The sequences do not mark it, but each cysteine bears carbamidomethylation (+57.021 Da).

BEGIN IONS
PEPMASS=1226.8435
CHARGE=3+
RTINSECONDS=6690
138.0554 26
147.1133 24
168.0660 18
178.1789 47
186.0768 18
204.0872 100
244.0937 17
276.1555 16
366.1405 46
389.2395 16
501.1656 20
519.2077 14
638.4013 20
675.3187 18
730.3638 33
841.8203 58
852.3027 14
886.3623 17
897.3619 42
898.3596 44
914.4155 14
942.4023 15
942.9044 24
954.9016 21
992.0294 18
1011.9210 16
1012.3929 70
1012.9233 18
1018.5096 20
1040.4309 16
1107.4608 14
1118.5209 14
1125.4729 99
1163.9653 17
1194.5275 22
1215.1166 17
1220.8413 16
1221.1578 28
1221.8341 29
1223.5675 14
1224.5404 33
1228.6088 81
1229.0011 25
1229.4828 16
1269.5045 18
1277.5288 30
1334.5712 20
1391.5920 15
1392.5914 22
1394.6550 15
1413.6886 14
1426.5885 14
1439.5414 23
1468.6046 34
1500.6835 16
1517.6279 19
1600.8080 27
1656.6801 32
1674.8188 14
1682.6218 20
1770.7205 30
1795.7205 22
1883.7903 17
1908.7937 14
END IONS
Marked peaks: y1 +K 147.1133; y2 +E 276.1555; y3 +L 389.2395; y6 +PED 730.3638; y7 +S[Phospho] 897.3619; y8 +D 1012.3929; y9 +L 1125.4729; y10 +V 1224.5404; y12 +DE 1468.6046; y14 +GM 1656.6801; y15 +N 1770.7205; y16 +L 1883.7903; y16++ 942.4023; b6 852.3027; b11 1439.5414; b13 +NE 1682.6218; b13++ 841.8203; b14 +I 1795.7205; b14++ 898.3596; b15 +L 1908.7937; b15++ 954.9016; b16++ +N 1011.9210; b17++ +G 1040.4309; b21++ 1277.5288; b23++ +LD 1391.5920; y8-H3PO4 914.4155; y9-H2O 1107.4608; precursor-H2O+++ 1220.8413; precursor-NH3+++ 1221.1578; internal NE 244.0937; y16++ isotope 942.9044
Assignment: EHFCDYTEDELNEILNGMDEVLDS[Phospho]PEDLEK
Confidence in the match: 0.98
Molecular formula: C152H229N36O64PS2
Mass error: +3.7 ppm
Intensity explained: 51%
Precursor neutral mass: 3677.509 Da

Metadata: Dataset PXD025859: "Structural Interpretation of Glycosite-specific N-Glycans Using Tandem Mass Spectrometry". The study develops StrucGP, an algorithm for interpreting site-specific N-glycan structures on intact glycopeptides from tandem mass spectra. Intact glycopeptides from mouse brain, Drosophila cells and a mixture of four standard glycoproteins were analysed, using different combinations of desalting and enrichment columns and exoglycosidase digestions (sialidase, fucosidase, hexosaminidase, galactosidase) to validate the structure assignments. Conditions of this sample: organism: Mus musculus; material: brain; treatment: untreated; extract: MAX glycopeptide enrichment. Protein cleavage by trypsin. Spectra were acquired by HCD fragmentation; the instrument was Orbitrap Fusion Lumos.